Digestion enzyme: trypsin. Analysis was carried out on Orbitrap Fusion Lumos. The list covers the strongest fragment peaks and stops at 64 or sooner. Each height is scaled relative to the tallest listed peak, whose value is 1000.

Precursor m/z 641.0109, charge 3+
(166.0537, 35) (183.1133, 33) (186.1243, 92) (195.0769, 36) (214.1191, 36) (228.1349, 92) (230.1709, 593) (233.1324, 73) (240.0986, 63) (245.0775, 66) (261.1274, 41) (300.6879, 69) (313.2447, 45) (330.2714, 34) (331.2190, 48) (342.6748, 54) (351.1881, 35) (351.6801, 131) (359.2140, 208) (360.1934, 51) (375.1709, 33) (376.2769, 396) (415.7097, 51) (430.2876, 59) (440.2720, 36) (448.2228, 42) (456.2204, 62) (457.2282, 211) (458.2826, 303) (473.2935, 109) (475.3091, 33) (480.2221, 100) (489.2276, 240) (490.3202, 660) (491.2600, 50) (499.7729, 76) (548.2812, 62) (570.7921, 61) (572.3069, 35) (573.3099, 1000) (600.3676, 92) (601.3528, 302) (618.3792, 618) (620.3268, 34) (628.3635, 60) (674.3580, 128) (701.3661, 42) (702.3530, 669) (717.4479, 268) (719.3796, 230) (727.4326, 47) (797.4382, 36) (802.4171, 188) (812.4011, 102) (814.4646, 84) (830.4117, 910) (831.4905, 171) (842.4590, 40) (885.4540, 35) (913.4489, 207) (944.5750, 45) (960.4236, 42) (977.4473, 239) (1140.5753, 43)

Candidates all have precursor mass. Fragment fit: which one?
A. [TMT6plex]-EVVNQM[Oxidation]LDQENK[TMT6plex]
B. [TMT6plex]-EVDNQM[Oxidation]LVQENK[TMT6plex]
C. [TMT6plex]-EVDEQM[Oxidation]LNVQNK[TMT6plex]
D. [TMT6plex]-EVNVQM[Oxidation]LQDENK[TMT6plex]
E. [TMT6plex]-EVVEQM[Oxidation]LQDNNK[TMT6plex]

It is C, [TMT6plex]-EVDEQM[Oxidation]LNVQNK[TMT6plex]. b and y ions matched to peaks: 4 for A, 5 for B, 12 for C, 4 for D and 7 for E.

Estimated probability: 0.99
Ions assigned:
ion	m/z
NV-CO internal	186.1243
NV internal	214.1191
LN internal	228.1349
intact tag	230.1709
M[Oxidation]L-CO internal	233.1324
DE internal	245.0775
M[Oxidation]L internal	261.1274
a1	331.2190
b1	359.2140
M[Oxidation]LN internal	375.1709
y1	376.2769
a2	430.2876
b2-H2O	440.2720
NVQN internal	456.2204
b2	458.2826
y2-NH3	473.2935
y2	490.3202
b3	573.3099
y3-H2O	600.3676
y3-NH3	601.3528
y3	618.3792
a4	674.3580
b4	702.3530
y4	717.4479
a5	802.4171
b5-H2O	812.4011
y5-NH3	814.4646
b5	830.4117
y5	831.4905
b6-CH4SO	913.4489
y6	944.5750
b6-NH3	960.4236
b6	977.4473
b8-CH4SO	1140.5753